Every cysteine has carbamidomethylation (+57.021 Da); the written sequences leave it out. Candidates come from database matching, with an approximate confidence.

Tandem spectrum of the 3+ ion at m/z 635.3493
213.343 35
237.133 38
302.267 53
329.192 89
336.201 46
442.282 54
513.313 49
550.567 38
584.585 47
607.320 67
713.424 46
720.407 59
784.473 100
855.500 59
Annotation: 329.192: y3, 442.282: y4, 513.313: y5, 713.424: y6, 784.473: y7, 855.500: y8, 237.133: b2, 336.201: b3, 607.320: b6, 720.407: b7
Putative peptide: VHVAEALEEAAAK[Lactyl]ALGPR
Match confidence: 0.90
Modified residues: lactylation on K13
Formula: C83H138N24O27
Monoisotopic mass: 1903.0163 Da
Intensity explained: 78%
Bonds covered: 10 of 17
Taxon: Homo sapiens
Order taken from the database: V1-H2, A4-A6, E8-A10, G16-R18

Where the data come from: Organism(s): Homo sapiens. Conditions of this sample: strain: HepG2; material: cells; health: hepatoblastoma; genotype: wild type; extract: lysine lactylation peptide enrichment (pan anti-Kla). Cleavage enzyme: trypsin. MS instrument: Q Exactive HF | fragmentation: HCD.